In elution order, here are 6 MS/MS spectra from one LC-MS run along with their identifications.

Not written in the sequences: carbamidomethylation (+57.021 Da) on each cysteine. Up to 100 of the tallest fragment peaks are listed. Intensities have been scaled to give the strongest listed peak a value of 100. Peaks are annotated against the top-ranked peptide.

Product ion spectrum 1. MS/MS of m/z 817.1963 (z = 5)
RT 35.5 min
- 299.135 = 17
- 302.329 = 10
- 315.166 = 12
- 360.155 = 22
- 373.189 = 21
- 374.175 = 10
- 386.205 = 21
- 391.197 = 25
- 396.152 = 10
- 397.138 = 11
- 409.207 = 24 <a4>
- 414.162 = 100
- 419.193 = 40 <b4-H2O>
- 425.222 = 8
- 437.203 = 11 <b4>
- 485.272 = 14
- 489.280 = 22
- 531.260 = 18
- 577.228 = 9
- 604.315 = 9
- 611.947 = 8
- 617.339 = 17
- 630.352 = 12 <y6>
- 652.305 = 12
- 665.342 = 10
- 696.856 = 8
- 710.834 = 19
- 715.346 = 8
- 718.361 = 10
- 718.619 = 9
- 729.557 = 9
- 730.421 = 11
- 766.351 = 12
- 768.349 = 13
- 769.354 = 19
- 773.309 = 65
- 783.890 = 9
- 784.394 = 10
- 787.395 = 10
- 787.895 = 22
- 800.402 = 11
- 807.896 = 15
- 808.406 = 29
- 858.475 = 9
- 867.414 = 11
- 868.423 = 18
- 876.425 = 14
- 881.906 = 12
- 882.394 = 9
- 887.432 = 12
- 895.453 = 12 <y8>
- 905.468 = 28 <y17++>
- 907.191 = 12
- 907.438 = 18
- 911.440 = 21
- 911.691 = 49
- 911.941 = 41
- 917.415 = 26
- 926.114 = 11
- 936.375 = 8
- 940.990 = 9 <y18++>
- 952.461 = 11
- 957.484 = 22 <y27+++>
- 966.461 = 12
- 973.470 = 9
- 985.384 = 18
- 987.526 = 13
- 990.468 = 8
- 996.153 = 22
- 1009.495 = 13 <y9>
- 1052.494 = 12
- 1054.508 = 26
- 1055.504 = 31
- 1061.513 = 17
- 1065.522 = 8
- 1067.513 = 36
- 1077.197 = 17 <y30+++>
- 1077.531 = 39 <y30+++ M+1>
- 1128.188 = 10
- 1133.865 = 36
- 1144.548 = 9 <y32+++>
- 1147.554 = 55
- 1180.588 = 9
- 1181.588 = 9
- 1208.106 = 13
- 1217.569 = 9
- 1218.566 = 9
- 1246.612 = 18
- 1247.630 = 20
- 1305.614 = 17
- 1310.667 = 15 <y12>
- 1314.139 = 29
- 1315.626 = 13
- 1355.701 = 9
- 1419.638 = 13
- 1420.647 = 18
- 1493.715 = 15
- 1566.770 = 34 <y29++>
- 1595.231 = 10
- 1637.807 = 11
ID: ATTYPNSDPFDPDARPTSHQAPSTTITSLNHQGTIDPK at M+3 (0.85)

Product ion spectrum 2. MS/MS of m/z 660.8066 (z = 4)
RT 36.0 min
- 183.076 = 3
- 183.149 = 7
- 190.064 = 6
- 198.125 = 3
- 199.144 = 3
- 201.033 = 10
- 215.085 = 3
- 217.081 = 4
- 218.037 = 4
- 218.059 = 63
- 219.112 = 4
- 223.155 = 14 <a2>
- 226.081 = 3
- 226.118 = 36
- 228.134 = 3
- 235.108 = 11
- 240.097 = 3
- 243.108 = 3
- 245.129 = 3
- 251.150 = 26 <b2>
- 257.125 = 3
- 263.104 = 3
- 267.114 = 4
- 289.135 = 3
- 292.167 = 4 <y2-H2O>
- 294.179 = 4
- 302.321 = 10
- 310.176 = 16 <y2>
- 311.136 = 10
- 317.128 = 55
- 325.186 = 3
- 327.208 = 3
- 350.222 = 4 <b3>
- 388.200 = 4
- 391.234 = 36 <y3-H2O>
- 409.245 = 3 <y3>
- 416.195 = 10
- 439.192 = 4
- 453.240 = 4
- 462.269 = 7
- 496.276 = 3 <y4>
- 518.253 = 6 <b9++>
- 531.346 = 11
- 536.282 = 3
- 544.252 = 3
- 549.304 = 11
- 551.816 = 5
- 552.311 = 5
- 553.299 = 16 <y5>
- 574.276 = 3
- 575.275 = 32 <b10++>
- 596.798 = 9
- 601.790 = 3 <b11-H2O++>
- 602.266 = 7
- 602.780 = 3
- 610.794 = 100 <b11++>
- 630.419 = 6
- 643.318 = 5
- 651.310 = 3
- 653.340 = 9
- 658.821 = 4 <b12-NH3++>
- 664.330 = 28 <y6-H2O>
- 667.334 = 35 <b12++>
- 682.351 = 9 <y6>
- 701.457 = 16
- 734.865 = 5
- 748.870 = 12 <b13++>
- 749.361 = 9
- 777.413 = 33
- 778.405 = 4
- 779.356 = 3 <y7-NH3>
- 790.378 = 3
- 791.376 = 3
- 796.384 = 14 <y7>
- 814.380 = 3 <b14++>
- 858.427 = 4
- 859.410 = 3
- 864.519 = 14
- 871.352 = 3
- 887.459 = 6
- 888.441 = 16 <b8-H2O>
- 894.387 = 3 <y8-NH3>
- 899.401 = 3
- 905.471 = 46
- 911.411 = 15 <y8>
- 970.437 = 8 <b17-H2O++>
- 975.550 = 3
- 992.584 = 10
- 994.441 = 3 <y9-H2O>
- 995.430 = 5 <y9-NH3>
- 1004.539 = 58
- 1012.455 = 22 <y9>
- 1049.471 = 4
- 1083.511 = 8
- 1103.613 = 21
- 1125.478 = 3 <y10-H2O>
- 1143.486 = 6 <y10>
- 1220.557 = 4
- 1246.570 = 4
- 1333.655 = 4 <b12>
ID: HLVANFSHENALYMTDNEGSVYK at M+1 (0.90)

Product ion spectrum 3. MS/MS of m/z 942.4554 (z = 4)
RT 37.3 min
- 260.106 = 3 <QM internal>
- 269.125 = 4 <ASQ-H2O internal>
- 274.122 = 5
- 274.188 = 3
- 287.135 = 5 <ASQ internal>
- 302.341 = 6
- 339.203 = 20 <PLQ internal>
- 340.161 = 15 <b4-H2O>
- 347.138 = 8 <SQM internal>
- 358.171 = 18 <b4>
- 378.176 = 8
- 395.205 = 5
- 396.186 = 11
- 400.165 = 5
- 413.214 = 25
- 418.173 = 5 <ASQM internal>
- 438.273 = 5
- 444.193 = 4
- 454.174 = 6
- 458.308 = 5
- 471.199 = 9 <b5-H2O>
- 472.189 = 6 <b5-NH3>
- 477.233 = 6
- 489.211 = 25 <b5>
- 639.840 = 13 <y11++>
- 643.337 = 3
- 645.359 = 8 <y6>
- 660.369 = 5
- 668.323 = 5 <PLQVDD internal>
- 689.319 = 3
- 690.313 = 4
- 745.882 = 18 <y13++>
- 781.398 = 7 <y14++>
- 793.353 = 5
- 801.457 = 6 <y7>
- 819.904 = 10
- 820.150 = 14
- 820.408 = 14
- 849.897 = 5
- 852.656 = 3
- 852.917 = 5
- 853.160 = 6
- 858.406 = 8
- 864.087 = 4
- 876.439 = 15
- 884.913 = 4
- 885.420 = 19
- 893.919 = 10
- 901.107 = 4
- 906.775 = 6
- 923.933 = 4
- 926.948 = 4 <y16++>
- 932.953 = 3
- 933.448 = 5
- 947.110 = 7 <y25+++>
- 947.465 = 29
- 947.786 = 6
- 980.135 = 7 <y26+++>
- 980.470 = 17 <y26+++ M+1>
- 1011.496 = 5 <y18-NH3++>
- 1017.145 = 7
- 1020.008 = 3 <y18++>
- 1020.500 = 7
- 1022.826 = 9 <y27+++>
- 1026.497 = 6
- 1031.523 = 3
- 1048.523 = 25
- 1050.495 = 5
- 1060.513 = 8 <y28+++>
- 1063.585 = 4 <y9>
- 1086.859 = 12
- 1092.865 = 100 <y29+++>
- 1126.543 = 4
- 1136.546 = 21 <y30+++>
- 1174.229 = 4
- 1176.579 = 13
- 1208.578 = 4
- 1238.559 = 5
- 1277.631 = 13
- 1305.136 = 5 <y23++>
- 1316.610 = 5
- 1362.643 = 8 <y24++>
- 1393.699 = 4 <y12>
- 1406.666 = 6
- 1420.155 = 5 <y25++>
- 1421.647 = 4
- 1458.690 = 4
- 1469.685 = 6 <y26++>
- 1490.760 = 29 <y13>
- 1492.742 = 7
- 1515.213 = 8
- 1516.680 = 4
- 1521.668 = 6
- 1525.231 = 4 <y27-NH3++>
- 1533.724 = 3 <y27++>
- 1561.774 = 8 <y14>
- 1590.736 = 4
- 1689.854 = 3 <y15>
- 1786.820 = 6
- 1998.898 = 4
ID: AASQMPLQVDDAMRPDSVYQAPDSQYVRPGKDTK at M+2 (0.98)

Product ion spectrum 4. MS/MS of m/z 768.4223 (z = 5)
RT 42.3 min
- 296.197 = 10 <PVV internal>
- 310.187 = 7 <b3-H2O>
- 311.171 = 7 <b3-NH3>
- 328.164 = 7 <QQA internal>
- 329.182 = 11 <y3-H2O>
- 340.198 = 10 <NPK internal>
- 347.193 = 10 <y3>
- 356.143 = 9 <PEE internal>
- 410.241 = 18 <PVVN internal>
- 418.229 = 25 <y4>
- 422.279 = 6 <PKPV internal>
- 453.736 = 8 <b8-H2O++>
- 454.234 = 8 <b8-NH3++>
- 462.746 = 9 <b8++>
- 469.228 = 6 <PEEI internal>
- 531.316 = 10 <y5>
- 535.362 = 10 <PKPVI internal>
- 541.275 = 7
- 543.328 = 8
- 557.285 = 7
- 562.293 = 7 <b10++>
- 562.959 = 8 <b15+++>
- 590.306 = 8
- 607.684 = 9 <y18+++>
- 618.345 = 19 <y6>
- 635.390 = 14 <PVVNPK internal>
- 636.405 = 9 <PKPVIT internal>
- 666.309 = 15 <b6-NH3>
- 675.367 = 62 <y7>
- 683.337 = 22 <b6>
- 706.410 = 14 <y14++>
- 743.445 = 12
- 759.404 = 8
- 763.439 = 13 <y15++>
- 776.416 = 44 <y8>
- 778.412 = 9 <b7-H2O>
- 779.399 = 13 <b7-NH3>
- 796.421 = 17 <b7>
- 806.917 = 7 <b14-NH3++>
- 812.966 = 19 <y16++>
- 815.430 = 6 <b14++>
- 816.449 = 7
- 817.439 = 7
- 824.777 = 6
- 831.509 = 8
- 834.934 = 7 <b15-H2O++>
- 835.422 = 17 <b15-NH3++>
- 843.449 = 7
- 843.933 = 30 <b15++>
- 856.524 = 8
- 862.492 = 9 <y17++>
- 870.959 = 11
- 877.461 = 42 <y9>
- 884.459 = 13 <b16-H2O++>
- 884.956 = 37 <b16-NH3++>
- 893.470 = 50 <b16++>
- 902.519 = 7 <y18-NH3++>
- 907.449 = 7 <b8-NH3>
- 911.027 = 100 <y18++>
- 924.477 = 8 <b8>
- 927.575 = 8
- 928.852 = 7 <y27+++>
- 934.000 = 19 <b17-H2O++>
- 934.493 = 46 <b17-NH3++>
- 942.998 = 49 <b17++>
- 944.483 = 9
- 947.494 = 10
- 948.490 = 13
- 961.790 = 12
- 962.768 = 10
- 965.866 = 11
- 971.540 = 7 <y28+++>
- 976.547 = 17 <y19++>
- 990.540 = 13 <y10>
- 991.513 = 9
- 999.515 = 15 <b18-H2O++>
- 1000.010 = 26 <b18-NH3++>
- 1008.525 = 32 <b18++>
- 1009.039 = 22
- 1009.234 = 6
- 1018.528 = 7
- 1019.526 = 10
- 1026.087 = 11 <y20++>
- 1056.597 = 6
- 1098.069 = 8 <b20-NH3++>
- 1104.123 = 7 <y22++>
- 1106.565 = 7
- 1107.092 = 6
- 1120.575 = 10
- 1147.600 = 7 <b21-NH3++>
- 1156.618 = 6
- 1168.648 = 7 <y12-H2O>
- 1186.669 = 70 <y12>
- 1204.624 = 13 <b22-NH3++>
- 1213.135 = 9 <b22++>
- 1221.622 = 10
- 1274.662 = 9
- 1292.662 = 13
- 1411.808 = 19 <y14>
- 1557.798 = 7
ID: QAKPEEIQQAIQHQGVVMPVVNPKPVITTGSIAEAK at M+2 (0.99)

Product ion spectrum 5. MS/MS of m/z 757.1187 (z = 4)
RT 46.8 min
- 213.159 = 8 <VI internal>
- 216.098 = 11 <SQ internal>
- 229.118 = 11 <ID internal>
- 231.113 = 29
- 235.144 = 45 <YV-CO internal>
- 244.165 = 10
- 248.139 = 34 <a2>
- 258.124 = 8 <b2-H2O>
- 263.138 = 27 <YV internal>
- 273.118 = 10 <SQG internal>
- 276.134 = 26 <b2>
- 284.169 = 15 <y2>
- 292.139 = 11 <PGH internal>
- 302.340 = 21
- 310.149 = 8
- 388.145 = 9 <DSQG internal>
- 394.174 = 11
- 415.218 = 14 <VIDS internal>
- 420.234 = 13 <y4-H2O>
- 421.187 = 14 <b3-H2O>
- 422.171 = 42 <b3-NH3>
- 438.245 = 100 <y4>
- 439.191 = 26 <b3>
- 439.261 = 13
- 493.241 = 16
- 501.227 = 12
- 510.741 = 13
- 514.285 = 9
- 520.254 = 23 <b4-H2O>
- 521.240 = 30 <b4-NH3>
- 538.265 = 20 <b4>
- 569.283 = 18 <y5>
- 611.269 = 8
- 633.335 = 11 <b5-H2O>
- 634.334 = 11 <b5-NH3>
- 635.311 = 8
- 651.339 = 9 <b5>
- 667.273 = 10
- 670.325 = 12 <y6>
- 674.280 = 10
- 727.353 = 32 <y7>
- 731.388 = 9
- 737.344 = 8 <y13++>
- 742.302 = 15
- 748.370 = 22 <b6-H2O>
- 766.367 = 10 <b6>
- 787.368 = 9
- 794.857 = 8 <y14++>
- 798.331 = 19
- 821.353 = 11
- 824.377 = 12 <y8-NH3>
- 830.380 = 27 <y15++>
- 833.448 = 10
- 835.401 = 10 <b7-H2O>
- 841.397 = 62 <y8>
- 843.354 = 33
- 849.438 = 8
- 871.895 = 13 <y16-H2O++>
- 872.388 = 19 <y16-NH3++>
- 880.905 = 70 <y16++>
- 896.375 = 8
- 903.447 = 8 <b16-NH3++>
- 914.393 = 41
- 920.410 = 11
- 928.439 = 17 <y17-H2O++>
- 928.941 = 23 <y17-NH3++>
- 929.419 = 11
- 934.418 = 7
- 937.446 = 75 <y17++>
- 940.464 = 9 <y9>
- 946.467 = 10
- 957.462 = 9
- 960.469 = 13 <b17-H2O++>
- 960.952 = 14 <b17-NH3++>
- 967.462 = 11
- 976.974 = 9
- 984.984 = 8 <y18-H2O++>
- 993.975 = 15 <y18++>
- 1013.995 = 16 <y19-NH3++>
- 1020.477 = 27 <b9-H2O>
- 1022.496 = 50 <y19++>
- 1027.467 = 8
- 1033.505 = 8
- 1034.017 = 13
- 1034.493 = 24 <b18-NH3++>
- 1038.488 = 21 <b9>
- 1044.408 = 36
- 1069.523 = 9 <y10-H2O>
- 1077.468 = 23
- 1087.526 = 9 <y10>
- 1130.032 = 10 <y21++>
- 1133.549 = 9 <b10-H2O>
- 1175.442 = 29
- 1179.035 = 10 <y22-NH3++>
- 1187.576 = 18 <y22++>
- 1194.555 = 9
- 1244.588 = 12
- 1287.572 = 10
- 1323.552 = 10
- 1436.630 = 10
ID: QFYVIDSQGLLTADRDDFVNGTMPGHK at M+1 (0.99)

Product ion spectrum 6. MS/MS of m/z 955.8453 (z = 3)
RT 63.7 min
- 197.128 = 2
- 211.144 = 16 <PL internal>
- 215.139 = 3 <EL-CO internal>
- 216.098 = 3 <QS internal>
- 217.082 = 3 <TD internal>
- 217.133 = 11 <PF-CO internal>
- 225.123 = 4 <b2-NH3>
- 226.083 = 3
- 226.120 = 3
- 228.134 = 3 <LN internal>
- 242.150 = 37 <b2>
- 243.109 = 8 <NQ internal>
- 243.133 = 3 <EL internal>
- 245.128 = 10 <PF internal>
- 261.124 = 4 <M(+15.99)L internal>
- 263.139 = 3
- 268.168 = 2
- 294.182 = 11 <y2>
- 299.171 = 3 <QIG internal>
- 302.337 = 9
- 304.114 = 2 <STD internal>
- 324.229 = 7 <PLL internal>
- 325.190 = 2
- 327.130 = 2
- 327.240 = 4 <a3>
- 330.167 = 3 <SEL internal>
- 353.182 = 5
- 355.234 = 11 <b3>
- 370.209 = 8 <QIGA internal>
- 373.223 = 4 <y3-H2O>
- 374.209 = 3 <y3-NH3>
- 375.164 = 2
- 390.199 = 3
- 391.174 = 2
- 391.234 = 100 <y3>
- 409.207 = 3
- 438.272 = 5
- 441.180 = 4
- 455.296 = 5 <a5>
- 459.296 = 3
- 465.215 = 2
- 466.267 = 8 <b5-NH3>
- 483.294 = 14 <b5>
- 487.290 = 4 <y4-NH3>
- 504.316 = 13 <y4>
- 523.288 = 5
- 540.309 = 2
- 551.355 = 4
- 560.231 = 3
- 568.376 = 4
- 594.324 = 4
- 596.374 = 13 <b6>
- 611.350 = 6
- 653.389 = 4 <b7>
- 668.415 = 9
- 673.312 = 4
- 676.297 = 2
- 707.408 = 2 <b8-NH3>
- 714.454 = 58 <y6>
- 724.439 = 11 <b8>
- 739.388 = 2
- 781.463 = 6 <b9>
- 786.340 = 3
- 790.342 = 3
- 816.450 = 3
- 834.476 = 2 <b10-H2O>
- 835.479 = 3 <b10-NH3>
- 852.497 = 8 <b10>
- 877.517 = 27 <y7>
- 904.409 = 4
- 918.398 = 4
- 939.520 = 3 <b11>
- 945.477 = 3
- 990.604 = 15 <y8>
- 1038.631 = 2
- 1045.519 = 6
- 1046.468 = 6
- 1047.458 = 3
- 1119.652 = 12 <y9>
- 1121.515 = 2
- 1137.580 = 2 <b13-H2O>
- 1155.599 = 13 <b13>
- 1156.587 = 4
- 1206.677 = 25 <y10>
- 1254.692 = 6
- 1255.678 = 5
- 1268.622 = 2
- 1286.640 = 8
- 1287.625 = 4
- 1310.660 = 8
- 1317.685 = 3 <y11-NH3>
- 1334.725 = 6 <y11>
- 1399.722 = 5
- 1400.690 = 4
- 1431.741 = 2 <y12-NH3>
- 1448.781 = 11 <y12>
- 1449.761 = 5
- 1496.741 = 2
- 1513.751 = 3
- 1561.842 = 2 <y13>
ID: LQIGALGAGASTDM(+15.99)LNQSELYPLLPFK at M+2 (0.85)

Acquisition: The sample comes from Giardia duodenalis assemblage B. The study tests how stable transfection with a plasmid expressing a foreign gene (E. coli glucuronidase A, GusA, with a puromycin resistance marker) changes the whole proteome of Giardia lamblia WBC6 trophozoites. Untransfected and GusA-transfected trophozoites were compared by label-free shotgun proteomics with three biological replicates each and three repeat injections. Cleavage enzyme: trypsin. Tandem mass spectra were obtained on Q Exactive HF by means of HCD fragmentation.